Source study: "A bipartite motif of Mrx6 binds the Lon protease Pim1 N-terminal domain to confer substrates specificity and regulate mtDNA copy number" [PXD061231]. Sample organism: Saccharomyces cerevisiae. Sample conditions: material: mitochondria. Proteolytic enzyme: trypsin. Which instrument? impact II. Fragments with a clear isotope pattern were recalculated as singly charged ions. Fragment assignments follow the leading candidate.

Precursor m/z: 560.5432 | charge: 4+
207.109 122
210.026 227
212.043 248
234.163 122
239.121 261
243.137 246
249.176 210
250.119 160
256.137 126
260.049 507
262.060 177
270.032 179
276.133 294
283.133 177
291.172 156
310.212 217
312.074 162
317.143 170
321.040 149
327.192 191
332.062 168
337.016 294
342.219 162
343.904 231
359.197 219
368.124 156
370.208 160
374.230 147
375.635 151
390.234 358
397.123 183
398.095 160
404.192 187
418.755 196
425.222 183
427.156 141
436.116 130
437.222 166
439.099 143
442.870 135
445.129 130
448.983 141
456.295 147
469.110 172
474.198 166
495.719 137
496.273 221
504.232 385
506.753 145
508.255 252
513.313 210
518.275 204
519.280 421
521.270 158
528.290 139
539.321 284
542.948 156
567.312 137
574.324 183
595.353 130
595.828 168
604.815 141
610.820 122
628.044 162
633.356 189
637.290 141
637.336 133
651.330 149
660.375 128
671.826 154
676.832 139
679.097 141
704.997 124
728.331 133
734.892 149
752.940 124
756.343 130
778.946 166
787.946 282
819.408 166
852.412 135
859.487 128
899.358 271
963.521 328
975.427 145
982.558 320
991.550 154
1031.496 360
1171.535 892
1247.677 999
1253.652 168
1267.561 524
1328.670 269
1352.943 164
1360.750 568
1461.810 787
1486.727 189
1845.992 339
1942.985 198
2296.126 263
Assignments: {"1267.561": "b10", "519.280": "y5", "504.232": "b8²⁺", "390.234": "y4", "495.719": "b8-NH3²⁺", "852.412": "b14-NH3²⁺", "859.487": "y8"}
Peptide matches:
1) MKDRESIM[Oxidation]YPLQVIESVGK	45%
2) M[Oxidation]KDRESIMYPLQVIESVGK	45%
From protein: Small ribosomal subunit protein uS9m (MRPS9, P38120)
Residues: 190-208
Protein's organism: Saccharomyces cerevisiae
Measured neutral mass: 2238.144 Da